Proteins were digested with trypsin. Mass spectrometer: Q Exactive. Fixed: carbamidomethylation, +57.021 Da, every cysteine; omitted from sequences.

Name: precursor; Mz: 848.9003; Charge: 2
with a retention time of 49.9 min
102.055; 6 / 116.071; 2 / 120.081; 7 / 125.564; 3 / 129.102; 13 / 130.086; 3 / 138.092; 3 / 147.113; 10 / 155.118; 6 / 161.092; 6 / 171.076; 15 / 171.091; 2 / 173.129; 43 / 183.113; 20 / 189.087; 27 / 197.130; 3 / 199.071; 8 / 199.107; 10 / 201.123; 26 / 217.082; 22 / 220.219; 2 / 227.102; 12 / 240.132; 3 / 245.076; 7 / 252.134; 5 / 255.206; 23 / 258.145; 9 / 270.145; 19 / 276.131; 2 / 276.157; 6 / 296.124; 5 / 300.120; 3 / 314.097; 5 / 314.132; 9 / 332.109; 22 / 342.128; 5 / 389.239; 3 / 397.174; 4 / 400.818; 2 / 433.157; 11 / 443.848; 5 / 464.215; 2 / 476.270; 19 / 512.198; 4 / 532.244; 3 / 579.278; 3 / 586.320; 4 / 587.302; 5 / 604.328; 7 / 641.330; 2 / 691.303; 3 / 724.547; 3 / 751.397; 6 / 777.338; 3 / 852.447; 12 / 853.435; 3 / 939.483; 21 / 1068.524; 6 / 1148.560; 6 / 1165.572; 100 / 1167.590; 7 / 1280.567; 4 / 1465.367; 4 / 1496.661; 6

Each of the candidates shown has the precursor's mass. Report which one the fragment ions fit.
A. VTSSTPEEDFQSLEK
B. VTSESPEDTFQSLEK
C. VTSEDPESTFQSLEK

(C)
Match counts for b and y ions: 8 for A, 9 for B and 12 for C.

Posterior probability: 99%
Peak annotations:
- immonium E, 102.055
- immonium F, 120.081
- y1-H2O, 129.102
- y1-NH3, 130.086
- y1, 147.113
- internal-TS-CO, 161.092
- internal-TS-H2O, 171.076
- a2, 173.129
- b2-H2O, 183.113
- internal-TS, 189.087
- internal-SE-H2O, 199.071
- internal-PE-CO, 199.107
- b2, 201.123
- internal-SE, 217.082
- internal-PE, 227.102
- internal-ED, 245.076
- y2-H2O, 258.145
- b3-H2O, 270.145
- y2, 276.157
- internal-PES-H2O, 296.124
- internal-SED-H2O, 314.097
- internal-PES, 314.132
- internal-SED, 332.109
- internal-EDP, 342.128
- y3, 389.239
- internal-TSED, 433.157
- internal-STFQ, 464.215
- y4, 476.270
- y5-H2O, 586.320
- y5-NH3, 587.302
- y5, 604.328
- y6, 751.397
- y7, 852.447
- y8, 939.483
- y9, 1068.524
- y10-NH3, 1148.560
- y10, 1165.572
- y13, 1496.661